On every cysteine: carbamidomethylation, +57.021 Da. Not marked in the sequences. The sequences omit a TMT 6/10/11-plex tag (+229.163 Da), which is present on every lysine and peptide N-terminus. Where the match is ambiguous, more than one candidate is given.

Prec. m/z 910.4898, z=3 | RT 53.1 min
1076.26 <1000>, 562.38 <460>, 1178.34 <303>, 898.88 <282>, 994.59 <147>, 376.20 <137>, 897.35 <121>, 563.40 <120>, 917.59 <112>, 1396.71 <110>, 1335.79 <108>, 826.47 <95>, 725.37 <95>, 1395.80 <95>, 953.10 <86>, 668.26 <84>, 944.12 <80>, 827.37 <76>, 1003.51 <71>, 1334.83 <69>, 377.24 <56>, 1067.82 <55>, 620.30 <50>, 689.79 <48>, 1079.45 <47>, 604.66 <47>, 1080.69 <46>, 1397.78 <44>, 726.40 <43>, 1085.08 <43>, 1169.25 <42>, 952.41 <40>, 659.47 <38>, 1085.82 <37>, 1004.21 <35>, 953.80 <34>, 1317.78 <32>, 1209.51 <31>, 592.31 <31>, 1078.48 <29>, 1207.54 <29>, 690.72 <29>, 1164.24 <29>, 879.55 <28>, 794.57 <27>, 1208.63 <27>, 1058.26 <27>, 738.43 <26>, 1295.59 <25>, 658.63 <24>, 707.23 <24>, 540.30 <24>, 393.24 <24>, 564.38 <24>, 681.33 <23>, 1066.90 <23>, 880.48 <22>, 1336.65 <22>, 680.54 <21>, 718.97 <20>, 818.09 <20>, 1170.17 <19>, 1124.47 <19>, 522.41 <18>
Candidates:
1. YQVSSN(+0.98)GIQSTPLNLATYWK | fairly confident, 95%
Molecular formula: C119[13C]8H195N27[15N]2O37
Calculated mass: 2728.4478 Da
Precursor mass error: -0.1 ppm
Share of listed intensity explained: 31%
Cleavages seen: 10 of 19
Species: Homo sapiens
Neutral mass: 2728.448 Da
Order not shown by the fragments: Q2-V3, S4-I8, S10-T11, P12-L15
Fragment ions:
1076.26 <1000> (unknown), 562.38 <460> (y2), 1178.34 <303> (unknown), 898.88 <282> (unknown), 994.59 <147> (unknown), 376.20 <137> (y1), 897.35 <121> (y5), 563.40 <120> (y2 13C), 917.59 <112> (unknown), 1396.71 <110> (unknown), 1335.79 <108> (unknown), 826.47 <95> (y4), 725.37 <95> (y3), 1395.80 <95> (b11), 953.10 <86> (unknown), 668.26 <84> (y9(2+)), 944.12 <80> (unknown), 827.37 <76> (unknown), 1003.51 <71> (unknown), 1334.83 <69> (y9), 377.24 <56> (unknown), 1067.82 <55> (unknown), 620.30 <50> (b3), 689.79 <48> (unknown), 1079.45 <47> (b8), 604.66 <47> (unknown), 1080.69 <46> (unknown), 1397.78 <44> (unknown), 726.40 <43> (y3 13C), 1085.08 <43> (unknown), 1169.25 <42> (unknown), 952.41 <40> (unknown), 659.47 <38> (unknown), 1085.82 <37> (unknown), 1004.21 <35> (unknown), 953.80 <34> (unknown), 1317.78 <32> (y9-NH3), 1209.51 <31> (unknown), 592.31 <31> (a3), 1078.48 <29> (unknown), 1207.54 <29> (b9), 690.72 <29> (unknown), 1164.24 <29> (unknown), 879.55 <28> (y5-H2O), 794.57 <27> (unknown), 1208.63 <27> (b9 13C), 1058.26 <27> (unknown), 738.43 <26> (unknown), 1295.59 <25> (unknown), 658.63 <24> (unknown), 707.23 <24> (unknown), 540.30 <24> (unknown), 393.24 <24> (b1), 564.38 <24> (unknown), 681.33 <23> (unknown), 1066.90 <23> (unknown), 880.48 <22> (unknown), 1336.65 <22> (unknown), 680.54 <21> (unknown), 718.97 <20> (unknown), 818.09 <20> (unknown), 1170.17 <19> (unknown), 1124.47 <19> (unknown), 522.41 <18> (unknown)

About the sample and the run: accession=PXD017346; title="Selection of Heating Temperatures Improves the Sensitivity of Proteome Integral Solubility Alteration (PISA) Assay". The sample was prepared from Homo sapiens. Conditions of this sample: material: cell line lysate. The enzyme used for digestion was trypsin. Instrument and fragmentation method: Orbitrap Fusion, CID. The fragment scans are low resolution (about ±0.5 m/z).